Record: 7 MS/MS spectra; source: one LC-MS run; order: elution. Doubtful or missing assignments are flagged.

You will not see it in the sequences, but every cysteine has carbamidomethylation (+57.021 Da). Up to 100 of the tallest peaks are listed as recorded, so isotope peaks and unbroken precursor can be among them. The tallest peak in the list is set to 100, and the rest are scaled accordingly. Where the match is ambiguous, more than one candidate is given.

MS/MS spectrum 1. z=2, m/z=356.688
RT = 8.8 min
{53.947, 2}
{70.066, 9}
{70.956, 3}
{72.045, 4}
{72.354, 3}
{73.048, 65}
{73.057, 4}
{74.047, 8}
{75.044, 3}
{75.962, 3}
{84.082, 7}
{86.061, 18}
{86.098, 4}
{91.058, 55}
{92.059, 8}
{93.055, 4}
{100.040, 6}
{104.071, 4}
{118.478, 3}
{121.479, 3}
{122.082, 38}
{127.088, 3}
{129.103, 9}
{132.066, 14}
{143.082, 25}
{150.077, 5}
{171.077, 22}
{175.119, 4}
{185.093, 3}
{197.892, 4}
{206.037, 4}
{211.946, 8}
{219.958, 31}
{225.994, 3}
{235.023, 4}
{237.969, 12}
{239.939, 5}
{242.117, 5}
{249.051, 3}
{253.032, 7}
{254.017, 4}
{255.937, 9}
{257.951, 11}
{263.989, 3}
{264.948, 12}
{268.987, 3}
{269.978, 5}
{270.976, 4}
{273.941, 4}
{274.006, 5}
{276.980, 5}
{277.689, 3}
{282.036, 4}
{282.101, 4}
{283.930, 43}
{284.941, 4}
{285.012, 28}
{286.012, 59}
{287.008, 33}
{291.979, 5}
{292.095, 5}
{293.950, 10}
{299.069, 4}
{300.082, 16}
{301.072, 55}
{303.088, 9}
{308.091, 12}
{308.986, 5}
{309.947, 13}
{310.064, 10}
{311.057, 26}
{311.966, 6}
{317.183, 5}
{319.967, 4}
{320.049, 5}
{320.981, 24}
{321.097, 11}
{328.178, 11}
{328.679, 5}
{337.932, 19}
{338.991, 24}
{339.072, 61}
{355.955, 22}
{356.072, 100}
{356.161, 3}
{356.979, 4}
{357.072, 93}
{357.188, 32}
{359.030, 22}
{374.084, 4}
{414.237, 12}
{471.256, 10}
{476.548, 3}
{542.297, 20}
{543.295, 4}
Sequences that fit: {"[Acetyl]-QPPGGSK": "60%"}
Observed mass: 711.361 Da
Peak identities:
* 542.30 = y6
* 171.08 = b1
* 129.10 = y1-H2O
* 143.08 = a1
* 70.07 = imm(P)
* 84.08 = imm(K-NH3)

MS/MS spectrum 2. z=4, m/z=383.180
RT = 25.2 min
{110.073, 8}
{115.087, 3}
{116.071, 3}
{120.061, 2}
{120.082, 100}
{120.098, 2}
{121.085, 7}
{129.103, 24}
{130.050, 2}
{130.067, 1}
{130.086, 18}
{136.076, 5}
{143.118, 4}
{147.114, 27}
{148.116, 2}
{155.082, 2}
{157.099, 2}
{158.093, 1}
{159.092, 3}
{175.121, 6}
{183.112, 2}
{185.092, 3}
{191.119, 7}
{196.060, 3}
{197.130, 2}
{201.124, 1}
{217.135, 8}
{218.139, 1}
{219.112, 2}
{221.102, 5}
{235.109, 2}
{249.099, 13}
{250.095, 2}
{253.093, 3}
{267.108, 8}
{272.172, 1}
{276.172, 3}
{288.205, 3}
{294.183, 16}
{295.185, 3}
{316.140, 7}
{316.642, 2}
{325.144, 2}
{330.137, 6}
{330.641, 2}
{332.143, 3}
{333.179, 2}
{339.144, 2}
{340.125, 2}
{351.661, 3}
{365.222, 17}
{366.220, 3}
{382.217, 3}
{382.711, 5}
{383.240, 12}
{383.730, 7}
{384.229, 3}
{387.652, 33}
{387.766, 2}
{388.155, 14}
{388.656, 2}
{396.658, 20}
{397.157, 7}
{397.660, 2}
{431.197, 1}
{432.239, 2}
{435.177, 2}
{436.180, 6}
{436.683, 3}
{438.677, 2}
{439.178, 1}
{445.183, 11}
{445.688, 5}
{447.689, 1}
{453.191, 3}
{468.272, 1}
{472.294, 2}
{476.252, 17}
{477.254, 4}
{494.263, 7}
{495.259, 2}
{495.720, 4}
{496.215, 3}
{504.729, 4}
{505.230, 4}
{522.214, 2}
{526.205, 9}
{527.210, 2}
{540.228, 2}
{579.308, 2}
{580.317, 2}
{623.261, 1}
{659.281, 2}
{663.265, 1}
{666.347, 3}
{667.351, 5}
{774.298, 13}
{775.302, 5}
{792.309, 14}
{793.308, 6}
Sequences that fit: {"EHWSHDPFEAFK": "99%"}
Protein: Aminoacylase-1 (ACY1, Q03154); Observed mass: 1528.691 Da
Peak identities:
* 147.11 = y1
* 294.18 = y2
* 365.22 = y3
* 183.11 = y3^2
* 494.26 = y4
* 267.11 = b2
* 453.19 = b3
* 540.23 = b4
* 339.14 = b5^2
* 792.31 = b6
* 396.66 = b6^2
* 445.18 = b7^2
* 129.10 = y1-H2O
* 130.09 = y1-NH3
* 276.17 = y2-H2O
* 476.25 = y4-H2O
* 249.10 = b2-H2O
* 435.18 = b3-H2O
* 522.21 = b4-H2O
* 659.28 = b5-H2O
* 330.14 = b5-H2O^2
* 774.30 = b6-H2O
* 387.65 = b6-H2O^2
* 436.18 = b7-H2O^2
* 191.12 = int AF-CO
* 219.11 = int AF
* 253.09 = int HD
* 340.13 = int SHD
* 526.21 = int WSHD
* 110.07 = imm(H)
* 120.08 = imm(F)
* 159.09 = imm(W)
* 121.09 = imm(F) 13C
* 148.12 = y1 13C
* 295.19 = y2 13C
* 330.64 = b5-H2O^2 13C
* 388.16 = b6-H2O^2 13C
* 388.66 = b6-H2O^2 13C2
* 397.16 = b6^2 13C
* 397.66 = b6^2 13C2
* 436.68 = b7-H2O^2 13C
* 445.69 = b7^2 13C
* 477.25 = y4-H2O 13C
* 527.21 = int WSHD 13C
* 775.30 = b6-H2O 13C
* 793.31 = b6 13C

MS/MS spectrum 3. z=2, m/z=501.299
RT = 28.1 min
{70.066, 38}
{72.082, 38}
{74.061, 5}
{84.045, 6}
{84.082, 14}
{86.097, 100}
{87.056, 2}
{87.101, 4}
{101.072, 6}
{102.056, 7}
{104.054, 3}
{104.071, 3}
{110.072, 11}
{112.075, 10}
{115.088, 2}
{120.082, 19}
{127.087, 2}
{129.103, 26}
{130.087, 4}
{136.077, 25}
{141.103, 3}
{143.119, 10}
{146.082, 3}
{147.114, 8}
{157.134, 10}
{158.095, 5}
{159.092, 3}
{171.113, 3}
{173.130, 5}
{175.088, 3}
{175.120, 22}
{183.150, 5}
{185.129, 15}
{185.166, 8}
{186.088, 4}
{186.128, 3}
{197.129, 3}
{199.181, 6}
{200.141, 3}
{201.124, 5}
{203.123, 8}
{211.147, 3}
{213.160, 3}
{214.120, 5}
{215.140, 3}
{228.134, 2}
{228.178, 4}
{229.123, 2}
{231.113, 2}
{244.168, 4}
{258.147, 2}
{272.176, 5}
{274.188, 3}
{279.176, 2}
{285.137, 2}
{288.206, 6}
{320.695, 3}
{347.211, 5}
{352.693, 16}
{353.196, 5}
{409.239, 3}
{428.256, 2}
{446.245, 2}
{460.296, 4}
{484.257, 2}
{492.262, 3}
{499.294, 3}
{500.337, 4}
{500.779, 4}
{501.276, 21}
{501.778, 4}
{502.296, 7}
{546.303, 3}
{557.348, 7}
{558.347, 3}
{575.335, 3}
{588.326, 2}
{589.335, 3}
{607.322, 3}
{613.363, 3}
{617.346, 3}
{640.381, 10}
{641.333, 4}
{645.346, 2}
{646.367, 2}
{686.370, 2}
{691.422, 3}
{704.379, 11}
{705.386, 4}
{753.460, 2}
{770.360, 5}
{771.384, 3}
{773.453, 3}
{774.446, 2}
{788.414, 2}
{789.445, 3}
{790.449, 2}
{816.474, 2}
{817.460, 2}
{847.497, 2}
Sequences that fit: {"LALPM[Oxidation]TALR": "99%"}
Protein: Leucine-rich repeat transmembrane protein FLRT3 (FLRT3, Q9NZU0); Observed mass: 1000.583 Da
Peak identities:
* 175.12 = y1
* 288.21 = y2
* 460.30 = y4
* 607.32 = y5
* 704.38 = y6
* 352.69 = y6^2
* 817.46 = y7
* 409.24 = y7^2
* 185.13 = b2
* 158.10 = y1-NH3
* 640.38 = y6-CH4SO
* 686.37 = y6-H2O
* 320.70 = y6-CH4SO^2
* 753.46 = y7-CH4SO
* 157.13 = a2
* 70.07 = imm(P)
* 74.06 = imm(T)
* 86.10 = imm(L/I)
* 104.05 = imm(M)
* 87.10 = imm(L/I) 13C
* 353.20 = y6^2 13C
* 705.39 = y6 13C

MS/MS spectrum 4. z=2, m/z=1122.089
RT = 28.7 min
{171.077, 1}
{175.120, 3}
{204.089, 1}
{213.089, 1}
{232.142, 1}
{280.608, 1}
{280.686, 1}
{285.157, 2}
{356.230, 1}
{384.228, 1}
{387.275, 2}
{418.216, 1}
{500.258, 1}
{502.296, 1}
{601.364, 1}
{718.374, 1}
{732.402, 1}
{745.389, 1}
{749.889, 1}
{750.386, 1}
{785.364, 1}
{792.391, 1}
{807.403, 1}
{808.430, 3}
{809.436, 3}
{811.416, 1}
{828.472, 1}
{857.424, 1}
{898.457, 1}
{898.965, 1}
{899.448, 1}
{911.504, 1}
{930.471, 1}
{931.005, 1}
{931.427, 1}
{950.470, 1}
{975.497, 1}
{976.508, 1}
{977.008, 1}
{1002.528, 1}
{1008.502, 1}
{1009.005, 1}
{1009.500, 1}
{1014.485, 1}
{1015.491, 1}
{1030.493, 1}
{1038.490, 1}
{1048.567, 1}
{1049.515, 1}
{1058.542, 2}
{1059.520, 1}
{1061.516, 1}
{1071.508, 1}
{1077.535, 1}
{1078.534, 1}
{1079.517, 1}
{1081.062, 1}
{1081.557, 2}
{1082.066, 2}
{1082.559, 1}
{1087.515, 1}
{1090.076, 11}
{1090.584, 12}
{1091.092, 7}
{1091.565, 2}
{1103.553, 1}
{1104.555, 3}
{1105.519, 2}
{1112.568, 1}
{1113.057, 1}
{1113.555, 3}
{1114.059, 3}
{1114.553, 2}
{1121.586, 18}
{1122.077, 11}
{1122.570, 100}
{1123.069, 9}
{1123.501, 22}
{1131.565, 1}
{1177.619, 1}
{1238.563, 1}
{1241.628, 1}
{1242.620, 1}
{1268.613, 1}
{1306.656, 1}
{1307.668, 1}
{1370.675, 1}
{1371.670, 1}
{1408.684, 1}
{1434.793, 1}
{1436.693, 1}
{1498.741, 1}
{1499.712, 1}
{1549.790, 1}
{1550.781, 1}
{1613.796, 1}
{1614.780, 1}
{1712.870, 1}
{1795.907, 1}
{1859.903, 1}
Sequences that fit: {"INGVFVDKEEHM[Oxidation]QVVDLVR": "99%"}
Protein: Na(+)/H(+) exchange regulatory cofactor NHE-RF3 (PDZK1, Q5T2W1); Observed mass: 2242.163 Da
Peak identities:
* 175.12 = y1
* 387.28 = y3
* 502.30 = y4
* 601.36 = y5
* 1112.57 = y9
* 1241.63 = y10
* 1370.68 = y11
* 1498.74 = y12
* 749.89 = y12^2
* 1613.80 = y13
* 807.40 = y13^2
* 1712.87 = y14
* 1859.90 = y15
* 930.47 = y15^2
* 1008.50 = y17^2
* 285.16 = b3
* 384.23 = b4
* 745.39 = b7
* 1002.53 = b9
* 1131.57 = b10
* 1268.61 = b11
* 1549.79 = y13-CH4SO
* 356.23 = a4
* 1090.08 = parent-CH4SO^2
* 1113.56 = parent-NH3^2
* 1122.08 = parent^2
* 750.39 = y12^2 13C
* 1009.01 = y17^2 13C
* 1009.50 = y17^2 13C2
* 1090.58 = parent-CH4SO^2 13C
* 1091.09 = parent-CH4SO^2 13C2
* 1114.06 = parent-NH3^2 13C
* 1114.55 = parent-NH3^2 13C2
* 1371.67 = y11 13C
* 1550.78 = y13-CH4SO 13C

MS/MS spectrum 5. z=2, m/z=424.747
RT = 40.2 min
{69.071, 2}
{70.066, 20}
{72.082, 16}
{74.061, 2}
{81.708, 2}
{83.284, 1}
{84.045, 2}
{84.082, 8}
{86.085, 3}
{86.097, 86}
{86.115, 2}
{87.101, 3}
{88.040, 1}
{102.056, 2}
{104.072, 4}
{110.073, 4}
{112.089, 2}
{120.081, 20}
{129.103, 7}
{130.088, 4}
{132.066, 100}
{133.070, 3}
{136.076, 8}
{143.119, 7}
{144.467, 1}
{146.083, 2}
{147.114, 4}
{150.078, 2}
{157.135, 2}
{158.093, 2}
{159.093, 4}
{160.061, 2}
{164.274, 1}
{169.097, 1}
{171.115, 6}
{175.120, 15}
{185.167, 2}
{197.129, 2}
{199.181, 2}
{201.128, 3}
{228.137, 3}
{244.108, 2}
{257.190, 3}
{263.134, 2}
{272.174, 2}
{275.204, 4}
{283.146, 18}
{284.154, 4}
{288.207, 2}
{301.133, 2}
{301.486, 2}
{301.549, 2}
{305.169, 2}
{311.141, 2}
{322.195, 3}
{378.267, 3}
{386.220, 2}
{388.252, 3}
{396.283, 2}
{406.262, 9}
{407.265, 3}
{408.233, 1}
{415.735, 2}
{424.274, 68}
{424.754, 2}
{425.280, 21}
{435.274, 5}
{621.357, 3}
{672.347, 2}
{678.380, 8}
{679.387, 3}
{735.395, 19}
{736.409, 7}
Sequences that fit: {"LGGWLFR": "98%"}
Protein: 3 beta-hydroxysteroid dehydrogenase type 7 (HSD3B7, Q9H2F3); Observed mass: 847.479 Da
Peak identities:
* 175.12 = y1
* 322.20 = y2
* 435.27 = y3
* 621.36 = y4
* 678.38 = y5
* 735.40 = y6
* 171.12 = b2
* 228.14 = b3
* 158.09 = y1-NH3
* 305.17 = y2-NH3
* 143.12 = a2
* 415.74 = parent-H2O^2
* 301.13 = int GGW
* 86.10 = imm(L/I)
* 112.09 = imm(R-NH3)
* 120.08 = imm(F)
* 159.09 = imm(W)
* 87.10 = imm(L/I) 13C
* 679.39 = y5 13C

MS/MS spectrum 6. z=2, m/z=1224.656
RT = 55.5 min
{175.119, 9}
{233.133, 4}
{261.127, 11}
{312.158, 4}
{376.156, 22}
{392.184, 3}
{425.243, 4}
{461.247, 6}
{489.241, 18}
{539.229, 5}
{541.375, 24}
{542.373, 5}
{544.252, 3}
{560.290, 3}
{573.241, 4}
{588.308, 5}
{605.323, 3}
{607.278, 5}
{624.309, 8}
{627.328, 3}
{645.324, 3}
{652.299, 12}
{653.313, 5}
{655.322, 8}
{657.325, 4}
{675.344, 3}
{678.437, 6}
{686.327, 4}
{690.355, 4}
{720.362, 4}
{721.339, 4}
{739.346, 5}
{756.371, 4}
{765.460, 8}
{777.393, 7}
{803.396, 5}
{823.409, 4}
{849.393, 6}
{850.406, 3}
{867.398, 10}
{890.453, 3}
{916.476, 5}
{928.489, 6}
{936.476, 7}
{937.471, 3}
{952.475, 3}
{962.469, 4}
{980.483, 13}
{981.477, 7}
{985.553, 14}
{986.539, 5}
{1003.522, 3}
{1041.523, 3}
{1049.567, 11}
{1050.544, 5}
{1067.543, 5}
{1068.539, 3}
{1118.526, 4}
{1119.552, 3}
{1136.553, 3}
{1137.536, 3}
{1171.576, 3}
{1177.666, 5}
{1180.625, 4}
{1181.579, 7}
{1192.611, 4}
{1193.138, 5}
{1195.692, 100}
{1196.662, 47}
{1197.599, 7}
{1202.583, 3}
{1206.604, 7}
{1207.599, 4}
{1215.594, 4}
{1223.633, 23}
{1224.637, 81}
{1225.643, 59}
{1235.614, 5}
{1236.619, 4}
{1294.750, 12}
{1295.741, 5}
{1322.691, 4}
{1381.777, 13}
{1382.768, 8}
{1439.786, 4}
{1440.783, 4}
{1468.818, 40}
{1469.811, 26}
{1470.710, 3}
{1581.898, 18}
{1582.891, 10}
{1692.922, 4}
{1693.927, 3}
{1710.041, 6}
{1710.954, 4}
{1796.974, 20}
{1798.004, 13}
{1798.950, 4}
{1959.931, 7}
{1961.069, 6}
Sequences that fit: {"M[Oxidation]LDLYSQISSVPIGYSHPALLK": "99%"}
Protein: 4-aminobutyrate aminotransferase, mitochondrial (ABAT, P80404); Observed mass: 2447.297 Da
Peak identities:
* 541.38 = y5
* 678.44 = y6
* 765.46 = y7
* 985.55 = y9
* 1195.69 = y11
* 1294.75 = y12
* 1381.78 = y13
* 1468.82 = y14
* 1581.90 = y15
* 1796.97 = y17
* 261.13 = b2
* 376.16 = b3
* 489.24 = b4
* 652.30 = b5
* 739.35 = b6
* 867.40 = b7
* 980.48 = b8
* 1177.67 = y11-H2O
* 1692.92 = y16-NH3
* 312.16 = b3-CH4SO
* 425.24 = b4-CH4SO
* 588.31 = b5-CH4SO
* 721.34 = b6-H2O
* 803.40 = b7-CH4SO
* 849.39 = b7-H2O
* 916.48 = b8-CH4SO
* 962.47 = b8-H2O
* 1136.55 = b10-H2O
* 1137.54 = b10-NH3
* 1235.61 = b11-H2O
* 233.13 = a2
* 461.25 = a4
* 624.31 = a5
* 392.18 = int DLY
* 655.32 = int PIGYSH
* 542.37 = y5 13C
* 1236.62 = b11-H2O 13C
* 1469.81 = y14 13C
* 1582.89 = y15 13C
* 1693.93 = y16-NH3 13C

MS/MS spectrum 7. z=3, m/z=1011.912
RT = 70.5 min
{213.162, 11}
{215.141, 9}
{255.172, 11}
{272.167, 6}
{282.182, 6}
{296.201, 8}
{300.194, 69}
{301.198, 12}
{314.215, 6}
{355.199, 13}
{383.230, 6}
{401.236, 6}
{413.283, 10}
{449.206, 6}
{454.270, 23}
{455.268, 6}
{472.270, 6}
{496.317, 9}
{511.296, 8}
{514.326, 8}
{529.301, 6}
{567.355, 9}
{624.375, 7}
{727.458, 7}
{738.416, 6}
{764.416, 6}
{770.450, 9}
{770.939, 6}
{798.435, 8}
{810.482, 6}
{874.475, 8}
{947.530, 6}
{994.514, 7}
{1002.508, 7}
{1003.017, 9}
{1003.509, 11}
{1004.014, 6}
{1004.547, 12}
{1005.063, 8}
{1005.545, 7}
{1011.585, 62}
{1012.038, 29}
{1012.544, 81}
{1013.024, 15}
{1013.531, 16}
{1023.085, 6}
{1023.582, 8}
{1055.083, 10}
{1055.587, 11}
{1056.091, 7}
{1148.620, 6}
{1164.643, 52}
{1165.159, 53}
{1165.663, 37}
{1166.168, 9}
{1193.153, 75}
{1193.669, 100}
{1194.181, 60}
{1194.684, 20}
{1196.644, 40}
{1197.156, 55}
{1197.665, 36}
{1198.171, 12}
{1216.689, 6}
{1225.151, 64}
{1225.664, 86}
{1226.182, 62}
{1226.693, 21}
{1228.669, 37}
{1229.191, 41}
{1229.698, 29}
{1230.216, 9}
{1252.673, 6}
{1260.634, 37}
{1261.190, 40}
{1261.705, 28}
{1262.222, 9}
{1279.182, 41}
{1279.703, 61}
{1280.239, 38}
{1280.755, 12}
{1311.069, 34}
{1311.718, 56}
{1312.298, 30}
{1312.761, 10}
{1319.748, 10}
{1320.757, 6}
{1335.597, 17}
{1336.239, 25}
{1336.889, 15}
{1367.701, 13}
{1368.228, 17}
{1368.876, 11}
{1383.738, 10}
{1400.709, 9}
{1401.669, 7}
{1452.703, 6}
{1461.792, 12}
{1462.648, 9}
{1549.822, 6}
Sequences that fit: {"SLVITAGPWTNQLLRPLGIEM[Oxidation]PLQTLR": "90%"}
Protein: Peroxisomal sarcosine oxidase (PIPOX, Q9P0Z9); Observed mass: 3032.714 Da
Peak identities:
* 727.46 = y6
* 874.48 = y7
* 1383.74 = y12
* 770.45 = y13^2
* 947.53 = y16^2
* 1055.08 = y18^2
* 1196.64 = y20^2
* 1225.15 = y21^2
* 300.19 = b3
* 413.28 = b4
* 514.33 = b5
* 810.48 = y7-CH4SO
* 282.18 = b3-H2O
* 496.32 = b5-H2O
* 567.36 = b6-H2O
* 624.38 = b7-H2O
* 1193.67 = b22-H2O^2
* 301.20 = b3 13C
* 1055.59 = y18^2 13C
* 1056.09 = y18^2 13C2
* 1197.16 = y20^2 13C
* 1197.67 = y20^2 13C2
* 1198.17 = y20^2 13C3
* 1225.66 = y21^2 13C

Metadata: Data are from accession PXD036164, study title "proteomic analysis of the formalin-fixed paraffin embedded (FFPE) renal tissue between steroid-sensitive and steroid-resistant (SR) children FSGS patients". Origin (species): Homo sapiens. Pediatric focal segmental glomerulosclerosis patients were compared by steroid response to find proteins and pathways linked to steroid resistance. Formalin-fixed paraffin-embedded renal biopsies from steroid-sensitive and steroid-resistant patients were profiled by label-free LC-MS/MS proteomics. Conditions of this sample: material: kidney biopsy, formalin-fixed paraffin-embedded; clinical group: focal segmental glomerulosclerosis (children). Digestion enzyme: trypsin. Instrument: Q Exactive HF (fragmentation by HCD).